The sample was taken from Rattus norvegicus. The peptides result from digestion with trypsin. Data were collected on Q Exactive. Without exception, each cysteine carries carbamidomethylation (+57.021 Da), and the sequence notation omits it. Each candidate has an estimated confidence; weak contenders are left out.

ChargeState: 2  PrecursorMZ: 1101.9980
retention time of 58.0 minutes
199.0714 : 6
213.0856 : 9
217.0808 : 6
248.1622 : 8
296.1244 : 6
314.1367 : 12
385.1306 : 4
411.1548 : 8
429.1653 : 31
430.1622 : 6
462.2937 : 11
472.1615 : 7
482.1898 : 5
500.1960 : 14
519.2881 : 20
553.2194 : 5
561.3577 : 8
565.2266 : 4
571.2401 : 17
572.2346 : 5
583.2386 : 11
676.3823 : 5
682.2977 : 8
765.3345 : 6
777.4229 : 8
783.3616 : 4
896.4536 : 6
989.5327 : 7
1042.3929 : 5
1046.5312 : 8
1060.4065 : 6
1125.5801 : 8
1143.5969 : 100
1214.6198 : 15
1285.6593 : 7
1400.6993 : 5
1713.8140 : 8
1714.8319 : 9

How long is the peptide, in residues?
It contains 22 residues.

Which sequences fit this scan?
  ESEGSPDTDAAPGPDTDVTLTK (high, 99%)

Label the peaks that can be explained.
1143.5969 → y11
1214.6198 → y12
500.1960 → int. PDTDA
314.1367 → int. PDT
583.2386 → int. PGPDTD
462.2937 → y4
1714.8319 → y17 iso1
213.0856 → int. PD
1125.5801 → y11-H2O
1046.5312 → y10
561.3577 → y5
1713.8140 → y17
248.1622 → y2
777.4229 → y7
989.5327 → y9
1285.6593 → y13
472.1615 → b5-H2O
296.1244 → int. PDT-H2O
217.0808 → b2
1060.4065 → b11
199.0714 → b2-H2O
1400.6993 → y14
1042.3929 → b11-H2O
676.3823 → y6
385.1306 → b4-H2O

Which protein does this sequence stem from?
Microtubule-associated protein 4 (Map4, Q5M7W5), residues 256 to 277.

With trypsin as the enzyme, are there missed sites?
No missed sites.

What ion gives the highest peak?
That peak, m/z 1143.5969, is y11: the last 11 residues (PGPDTDVTLTK), charge 1+.

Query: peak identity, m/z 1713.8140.
m/z 1713.8140 corresponds to y17, i.e. the last 17 residues (PDTDAAPGPDTDVTLTK), charge 1+.